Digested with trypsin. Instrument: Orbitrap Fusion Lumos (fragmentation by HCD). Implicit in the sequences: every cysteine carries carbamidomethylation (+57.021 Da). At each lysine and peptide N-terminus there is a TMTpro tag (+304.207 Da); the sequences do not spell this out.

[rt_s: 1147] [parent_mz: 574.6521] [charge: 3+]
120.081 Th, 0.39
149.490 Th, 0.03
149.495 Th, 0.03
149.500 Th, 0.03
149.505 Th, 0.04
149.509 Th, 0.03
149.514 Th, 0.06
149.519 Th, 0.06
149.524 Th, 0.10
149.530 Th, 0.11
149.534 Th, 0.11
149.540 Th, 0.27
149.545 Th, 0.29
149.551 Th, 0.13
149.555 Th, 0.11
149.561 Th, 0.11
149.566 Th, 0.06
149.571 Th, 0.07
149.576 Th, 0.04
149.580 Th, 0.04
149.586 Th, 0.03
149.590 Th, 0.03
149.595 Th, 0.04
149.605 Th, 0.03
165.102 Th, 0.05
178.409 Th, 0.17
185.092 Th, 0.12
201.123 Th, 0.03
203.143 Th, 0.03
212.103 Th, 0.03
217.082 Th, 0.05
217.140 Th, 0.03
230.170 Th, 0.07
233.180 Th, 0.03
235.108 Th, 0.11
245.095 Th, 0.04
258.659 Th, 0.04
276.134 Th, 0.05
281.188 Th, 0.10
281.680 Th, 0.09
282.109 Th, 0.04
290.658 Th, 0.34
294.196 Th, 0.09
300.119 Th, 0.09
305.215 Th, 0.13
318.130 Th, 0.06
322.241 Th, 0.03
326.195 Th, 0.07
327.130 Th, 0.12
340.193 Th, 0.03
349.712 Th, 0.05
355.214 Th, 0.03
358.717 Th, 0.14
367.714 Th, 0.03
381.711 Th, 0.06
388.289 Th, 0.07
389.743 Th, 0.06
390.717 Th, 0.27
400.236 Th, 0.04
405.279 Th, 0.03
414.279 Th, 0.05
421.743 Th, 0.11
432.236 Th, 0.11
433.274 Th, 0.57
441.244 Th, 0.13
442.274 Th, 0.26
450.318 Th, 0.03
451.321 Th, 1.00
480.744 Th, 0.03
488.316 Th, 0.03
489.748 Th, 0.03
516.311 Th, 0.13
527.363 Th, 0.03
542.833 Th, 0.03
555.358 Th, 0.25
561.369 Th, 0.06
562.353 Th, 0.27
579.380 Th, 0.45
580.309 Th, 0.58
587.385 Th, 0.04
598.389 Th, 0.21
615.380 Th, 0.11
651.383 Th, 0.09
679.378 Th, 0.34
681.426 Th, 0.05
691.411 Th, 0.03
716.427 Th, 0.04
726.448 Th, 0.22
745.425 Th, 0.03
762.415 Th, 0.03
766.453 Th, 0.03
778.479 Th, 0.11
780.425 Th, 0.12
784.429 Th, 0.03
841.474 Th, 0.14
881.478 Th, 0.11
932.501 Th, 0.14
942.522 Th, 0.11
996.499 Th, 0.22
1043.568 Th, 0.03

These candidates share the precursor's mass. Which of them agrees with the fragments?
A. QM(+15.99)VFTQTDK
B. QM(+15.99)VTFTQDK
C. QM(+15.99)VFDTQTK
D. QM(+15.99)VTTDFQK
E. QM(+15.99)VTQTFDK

Result: D, QM(+15.99)VTTDFQK.

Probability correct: 0.99
Assigned peaks: Imm-F at 120.081, internal VT at 201.123, internal TD at 217.082, internal FQ at 276.134, y2-NH3++ at 281.680, internal TTD-H2O at 300.119, whole tag at 305.215, internal TTD at 318.130, y3-NH3++ at 355.214, a1+ at 405.279, b1+ at 433.274, y1+ at 451.321, b2-CH4SO+ at 516.311, y2-H2O+ at 561.369, y2-NH3+ at 562.353, y2+ at 579.380, b2+ at 580.309, b3-CH4SO+ at 615.380, a3+ at 651.383, b3+ at 679.378, b4-CH4SO+ at 716.427, y3+ at 726.448, b4-H2O+ at 762.415, b4+ at 780.425, y4+ at 841.474, b5+ at 881.478, b6-CH4SO+ at 932.501, y5+ at 942.522, b6+ at 996.499, y6+ at 1043.568